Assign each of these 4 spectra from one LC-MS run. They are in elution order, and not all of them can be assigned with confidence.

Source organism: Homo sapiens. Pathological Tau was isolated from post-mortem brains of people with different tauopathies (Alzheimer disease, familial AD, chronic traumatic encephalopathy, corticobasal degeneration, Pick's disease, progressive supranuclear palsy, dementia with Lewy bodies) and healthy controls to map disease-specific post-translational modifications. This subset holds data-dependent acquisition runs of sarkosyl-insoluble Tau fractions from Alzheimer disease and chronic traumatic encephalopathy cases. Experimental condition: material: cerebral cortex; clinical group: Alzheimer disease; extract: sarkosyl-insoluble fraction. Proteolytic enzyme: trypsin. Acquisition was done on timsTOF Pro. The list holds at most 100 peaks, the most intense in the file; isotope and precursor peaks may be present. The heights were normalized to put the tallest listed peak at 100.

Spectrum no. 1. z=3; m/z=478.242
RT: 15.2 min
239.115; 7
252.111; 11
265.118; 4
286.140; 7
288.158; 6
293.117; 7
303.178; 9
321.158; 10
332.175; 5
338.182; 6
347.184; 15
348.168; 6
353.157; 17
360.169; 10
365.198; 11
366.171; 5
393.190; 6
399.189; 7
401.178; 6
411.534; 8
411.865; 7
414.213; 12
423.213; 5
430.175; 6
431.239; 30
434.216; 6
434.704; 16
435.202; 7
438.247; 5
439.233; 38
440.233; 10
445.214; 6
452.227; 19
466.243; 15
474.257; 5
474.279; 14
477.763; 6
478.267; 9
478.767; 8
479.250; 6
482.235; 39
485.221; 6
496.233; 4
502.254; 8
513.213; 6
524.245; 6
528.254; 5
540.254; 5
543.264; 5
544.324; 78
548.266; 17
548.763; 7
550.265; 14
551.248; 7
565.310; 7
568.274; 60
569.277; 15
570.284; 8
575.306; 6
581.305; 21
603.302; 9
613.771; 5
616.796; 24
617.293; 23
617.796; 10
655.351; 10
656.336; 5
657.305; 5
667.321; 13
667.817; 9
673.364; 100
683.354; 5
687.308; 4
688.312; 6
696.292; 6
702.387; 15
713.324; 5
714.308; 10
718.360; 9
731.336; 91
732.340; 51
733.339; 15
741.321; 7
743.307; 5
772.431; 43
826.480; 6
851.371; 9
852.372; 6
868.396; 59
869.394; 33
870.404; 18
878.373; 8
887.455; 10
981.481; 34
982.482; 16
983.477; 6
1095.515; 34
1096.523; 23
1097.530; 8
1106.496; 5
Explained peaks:
239.115 → int. TH
252.111 → int. HN
265.118 → int. TY
321.158 → y_2-NH3
338.182 → b_3
353.157 → int. THN
366.171 → y_5++
411.534 → y_9+++
411.865 → y_9+++ isotope
414.213 → int. IHY
430.175 → int. HYE
434.216 → b_4-H2O
434.704 → y_6++
435.202 → y_6++ isotope
439.233 → y_3
440.233 → y_3 isotope
445.214 → y_10+++
452.227 → b_4
466.243 → int. THNI
482.235 → y_7-H2O++
502.254 → int. HNIH
528.254 → int. NIHY
548.266 → b_9++
548.763 → b_9++ isotope
550.265 → y_4-H2O
551.248 → y_4-NH3
565.310 → b_5
568.274 → y_4
569.277 → y_4 isotope
570.284 → y_4 2nd isotope
616.796 → y_9++
617.293 → y_9++ isotope
617.796 → y_9++ 2nd isotope
667.321 → y_10++
667.817 → y_10++ isotope
713.324 → y_5-H2O
714.308 → y_5-NH3
731.336 → y_5
732.340 → y_5 isotope
733.339 → y_5 2nd isotope
851.371 → y_6-NH3
852.372 → y_6-NH3 isotope
868.396 → y_6
869.394 → y_6 isotope
870.404 → y_6 2nd isotope
981.481 → y_7
982.482 → y_7 isotope
983.477 → y_7 2nd isotope
1095.515 → b_9
1096.523 → b_9 isotope
1097.530 → b_9 2nd isotope
Call: VTHNIHYETYR [high]
Mods: none
Formula: C64H93N19O19
Calculated mass: 1431.6895 Da
Backbone bonds with an ion: 9 of 10
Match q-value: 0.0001
From protein: Neuronal-specific septin-3 (SEPTIN3, Q9UH03)
Neutral mass: 1431.704 Da
Order taken from the database: Y10-R11

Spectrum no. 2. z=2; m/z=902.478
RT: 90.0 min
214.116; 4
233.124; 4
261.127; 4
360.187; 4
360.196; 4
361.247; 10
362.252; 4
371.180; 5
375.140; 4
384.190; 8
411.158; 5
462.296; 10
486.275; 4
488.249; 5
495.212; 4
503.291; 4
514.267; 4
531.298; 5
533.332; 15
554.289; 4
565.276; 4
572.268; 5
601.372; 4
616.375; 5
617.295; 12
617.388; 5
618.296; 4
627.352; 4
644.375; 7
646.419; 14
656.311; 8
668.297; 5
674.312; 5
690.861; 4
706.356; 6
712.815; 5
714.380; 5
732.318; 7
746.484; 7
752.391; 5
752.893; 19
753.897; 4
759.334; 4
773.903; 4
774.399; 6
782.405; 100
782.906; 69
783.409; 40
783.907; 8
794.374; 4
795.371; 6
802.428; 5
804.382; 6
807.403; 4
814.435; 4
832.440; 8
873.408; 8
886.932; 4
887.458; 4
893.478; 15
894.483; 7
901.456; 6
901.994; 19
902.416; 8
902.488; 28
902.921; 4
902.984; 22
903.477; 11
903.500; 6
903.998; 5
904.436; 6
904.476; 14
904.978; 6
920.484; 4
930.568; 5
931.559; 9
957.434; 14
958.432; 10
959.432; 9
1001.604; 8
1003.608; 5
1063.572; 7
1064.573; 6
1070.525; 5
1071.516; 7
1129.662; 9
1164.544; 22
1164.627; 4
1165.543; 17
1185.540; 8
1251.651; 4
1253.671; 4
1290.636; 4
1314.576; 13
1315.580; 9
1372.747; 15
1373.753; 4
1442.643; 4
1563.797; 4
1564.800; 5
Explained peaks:
361.247 → y_3
362.252 → y_3 isotope
462.296 → y_4
488.249 → b_5
533.332 → y_5
646.419 → y_6
656.311 → b_7-H2O
674.312 → b_7
752.391 → y_15++
752.893 → y_15++ isotope
873.408 → b_9
893.478 → p-NH3++
901.994 → p++
902.488 → p++ isotope
902.984 → p++ 2nd isotope
930.568 → y_9
1001.604 → y_10
1129.662 → y_11
1372.747 → y_14
1373.753 → y_14 isotope
Call: ISVMGGEQAANVLATITK with an M+1 precursor [medium]
Neutral mass: 1802.941 Da (M+1 peak)

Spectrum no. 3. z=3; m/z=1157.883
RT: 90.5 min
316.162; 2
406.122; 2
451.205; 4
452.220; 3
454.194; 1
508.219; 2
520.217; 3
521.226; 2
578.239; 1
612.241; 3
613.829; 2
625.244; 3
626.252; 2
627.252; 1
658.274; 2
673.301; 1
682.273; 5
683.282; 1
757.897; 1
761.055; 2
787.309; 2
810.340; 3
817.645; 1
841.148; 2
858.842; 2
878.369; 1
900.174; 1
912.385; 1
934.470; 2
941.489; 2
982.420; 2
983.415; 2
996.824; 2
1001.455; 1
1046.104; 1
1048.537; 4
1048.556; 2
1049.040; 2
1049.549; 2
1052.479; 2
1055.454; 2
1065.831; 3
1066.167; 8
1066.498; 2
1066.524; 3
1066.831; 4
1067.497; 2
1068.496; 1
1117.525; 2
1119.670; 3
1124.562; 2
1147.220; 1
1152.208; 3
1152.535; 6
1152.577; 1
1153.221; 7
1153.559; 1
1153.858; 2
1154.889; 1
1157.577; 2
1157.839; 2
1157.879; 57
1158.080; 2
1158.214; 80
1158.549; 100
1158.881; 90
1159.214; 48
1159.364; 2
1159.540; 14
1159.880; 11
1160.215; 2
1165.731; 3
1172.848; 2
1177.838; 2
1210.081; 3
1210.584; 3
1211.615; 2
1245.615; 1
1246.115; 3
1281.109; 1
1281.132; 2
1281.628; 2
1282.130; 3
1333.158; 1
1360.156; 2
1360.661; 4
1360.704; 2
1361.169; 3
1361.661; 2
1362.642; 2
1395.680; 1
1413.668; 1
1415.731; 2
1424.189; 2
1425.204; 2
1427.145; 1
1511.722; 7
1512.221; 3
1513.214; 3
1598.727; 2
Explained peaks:
316.162 → y_3-NH3
406.122 → int. C[Propionamide]C[Propionamide]G
451.205 → b_3
613.829 → y_11++
625.244 → b_4
626.252 → b_4 isotope
627.252 → b_4 2nd isotope
682.273 → b_5
683.282 → b_5 isotope
810.340 → b_7
982.420 → b_9
1065.831 → y_30+++
1066.167 → y_30+++ isotope
1066.498 → y_30+++ 2nd isotope
1066.831 → y_30+++ 3rd isotope
1152.208 → p-NH3+++
1152.535 → p-NH3+++ isotope
1152.577 → y_21++
1157.879 → p+++
1158.214 → p+++ isotope
1158.549 → p+++ 2nd isotope
1158.881 → p+++ 3rd isotope
1210.081 → y_22++
1210.584 → y_22++ isotope
1245.615 → y_23++
1246.115 → y_23++ isotope
1281.132 → y_24++
1281.628 → y_24++ isotope
1282.130 → y_24++ 2nd isotope
1360.156 → y_26++
1360.661 → y_26++ isotope
1361.169 → y_26++ 2nd isotope
1361.661 → y_26++ 3rd isotope
1395.680 → y_27++
1424.189 → y_28++
Call: IYC[Propionamide]C[Propionamide]GAGTAADTDMTTQLISSNLELHSLSTGR [fairly high]
Mods: propionamide on C3 and propionamide on C4
Formula: C143H235N41O53S3
Calculated mass: 3470.6116 Da
Backbone bonds with an ion: 11 of 31
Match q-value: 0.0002
From protein: Proteasome subunit beta type-7 (PSMB7, Q99436)
Neutral mass: 3470.627 Da
Order taken from the database: I1-Y2, T12-S21, N22-R32

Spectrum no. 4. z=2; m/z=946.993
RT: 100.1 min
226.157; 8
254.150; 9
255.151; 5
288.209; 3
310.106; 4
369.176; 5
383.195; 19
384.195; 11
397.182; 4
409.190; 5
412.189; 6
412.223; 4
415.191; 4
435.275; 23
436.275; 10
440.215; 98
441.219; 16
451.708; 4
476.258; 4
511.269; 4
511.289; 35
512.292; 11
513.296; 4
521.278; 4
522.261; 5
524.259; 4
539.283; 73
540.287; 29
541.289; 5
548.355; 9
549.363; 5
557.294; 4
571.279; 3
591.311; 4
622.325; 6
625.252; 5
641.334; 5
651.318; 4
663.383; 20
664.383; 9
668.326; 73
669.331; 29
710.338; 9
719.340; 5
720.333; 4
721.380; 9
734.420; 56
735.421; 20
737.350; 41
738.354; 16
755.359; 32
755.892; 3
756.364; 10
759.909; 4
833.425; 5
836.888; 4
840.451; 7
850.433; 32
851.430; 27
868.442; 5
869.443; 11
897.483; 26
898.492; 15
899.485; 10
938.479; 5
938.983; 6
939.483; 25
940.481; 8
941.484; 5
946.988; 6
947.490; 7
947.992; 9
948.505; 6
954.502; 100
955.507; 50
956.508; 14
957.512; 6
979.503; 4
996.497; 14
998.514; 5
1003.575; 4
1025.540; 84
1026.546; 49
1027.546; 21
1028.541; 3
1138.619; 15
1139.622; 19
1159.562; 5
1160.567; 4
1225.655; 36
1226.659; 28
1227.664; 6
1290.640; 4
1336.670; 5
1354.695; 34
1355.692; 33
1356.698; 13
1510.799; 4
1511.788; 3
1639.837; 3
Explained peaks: none
Call: unknown
Neutral mass: 1891.971 Da